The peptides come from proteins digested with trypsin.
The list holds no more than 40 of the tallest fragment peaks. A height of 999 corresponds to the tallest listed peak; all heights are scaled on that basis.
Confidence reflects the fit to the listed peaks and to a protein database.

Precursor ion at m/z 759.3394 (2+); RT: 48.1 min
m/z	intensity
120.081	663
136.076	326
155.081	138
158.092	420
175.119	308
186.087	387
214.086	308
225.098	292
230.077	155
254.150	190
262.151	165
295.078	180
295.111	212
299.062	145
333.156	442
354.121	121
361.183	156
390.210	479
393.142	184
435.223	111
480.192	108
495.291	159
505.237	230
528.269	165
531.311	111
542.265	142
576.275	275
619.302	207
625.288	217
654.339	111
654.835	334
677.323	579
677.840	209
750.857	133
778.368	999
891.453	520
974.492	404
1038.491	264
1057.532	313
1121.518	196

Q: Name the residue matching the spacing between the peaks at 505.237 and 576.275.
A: The match is alanine (A): gap 71.038, residue mass 71.037.

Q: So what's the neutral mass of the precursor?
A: 1516.664 Da; that is (m/z − 1.00728) times 2.

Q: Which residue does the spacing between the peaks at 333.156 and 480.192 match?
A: With a residue mass of 147.035, methionine (M) with oxidation matches the gap of 147.036.

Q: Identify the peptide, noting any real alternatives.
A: NAFM(ox)M(ox)LTTADQSR (confident)

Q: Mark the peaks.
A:
  175.119 y_1 +R
  262.151 y_2 +S
  390.210 y_3 +Q
  505.237 y_4 +D
  576.275 y_5 +A
  677.323 y_6 +T
  778.368 y_7 +T
  891.453 y_8 +L
  1038.491 y_9 +M(ox)
  186.087 b_2 +NA
  333.156 b_3 +F
  480.192 b_4 +M(ox)
  974.492 y_9-CH4SO
  158.092 a_2
  295.078 M(ox)M(ox) internal
  295.111 FM(ox) internal
  120.081 immonium F

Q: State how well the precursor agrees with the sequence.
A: Calculated m/z 759.3398 implies an error of -0.5 ppm.

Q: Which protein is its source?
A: Coatomer subunit beta (PTSG_00644, F2TX28, Salpingoeca rosetta), residues 189 to 201.